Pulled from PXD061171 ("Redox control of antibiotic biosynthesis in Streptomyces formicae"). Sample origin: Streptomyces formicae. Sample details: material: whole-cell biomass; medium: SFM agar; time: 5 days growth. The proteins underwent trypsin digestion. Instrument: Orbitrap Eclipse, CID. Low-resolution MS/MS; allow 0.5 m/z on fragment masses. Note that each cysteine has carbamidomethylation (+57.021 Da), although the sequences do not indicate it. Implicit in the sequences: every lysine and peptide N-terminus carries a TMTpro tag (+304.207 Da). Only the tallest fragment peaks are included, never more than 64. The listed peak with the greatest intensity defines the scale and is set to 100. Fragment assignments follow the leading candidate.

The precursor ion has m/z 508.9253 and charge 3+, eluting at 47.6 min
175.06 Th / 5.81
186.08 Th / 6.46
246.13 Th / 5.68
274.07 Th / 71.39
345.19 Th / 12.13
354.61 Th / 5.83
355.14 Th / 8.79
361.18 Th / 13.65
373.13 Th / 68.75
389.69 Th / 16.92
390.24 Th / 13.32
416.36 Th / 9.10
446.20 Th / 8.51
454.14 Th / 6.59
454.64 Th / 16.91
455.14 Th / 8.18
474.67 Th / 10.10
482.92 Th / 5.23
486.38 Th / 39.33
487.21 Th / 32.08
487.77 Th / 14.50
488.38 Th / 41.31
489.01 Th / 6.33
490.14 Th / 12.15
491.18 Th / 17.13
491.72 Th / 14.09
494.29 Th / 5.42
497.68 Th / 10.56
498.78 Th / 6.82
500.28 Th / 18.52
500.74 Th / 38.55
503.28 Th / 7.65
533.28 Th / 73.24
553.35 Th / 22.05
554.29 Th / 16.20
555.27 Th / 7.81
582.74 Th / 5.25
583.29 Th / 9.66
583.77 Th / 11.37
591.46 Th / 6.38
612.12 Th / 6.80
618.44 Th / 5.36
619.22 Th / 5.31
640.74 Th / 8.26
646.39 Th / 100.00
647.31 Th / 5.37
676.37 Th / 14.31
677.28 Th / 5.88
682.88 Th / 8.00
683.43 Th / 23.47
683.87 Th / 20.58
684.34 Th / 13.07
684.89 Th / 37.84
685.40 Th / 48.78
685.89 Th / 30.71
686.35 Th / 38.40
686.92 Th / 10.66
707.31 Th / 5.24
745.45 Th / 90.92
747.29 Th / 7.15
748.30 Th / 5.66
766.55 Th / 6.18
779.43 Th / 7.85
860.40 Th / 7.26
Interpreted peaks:
mz,ion
175.06,y1
361.18,y3
389.69,b5(2+)
454.64,b6(2+)
490.14,y4
553.35,b2
583.29,b8(2+)
618.44,y5
707.31,b4
747.29,y6
Sequences that fit:
1. TFPGAEQEGER | 90%
PTMs: only the fixed ones
Molecular formula: C59[13C]7H102N16[15N]2O23
Monoisotopic mass: 1523.7541 Da
Matched intensity: 9%
Bond coverage: 7 of 10
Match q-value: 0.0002
Source protein: Pseudouridine synthase (KY5_1668c, A0A291Q5A6)
Taxon: Streptomyces formicae
Precursor neutral mass: 1523.754 Da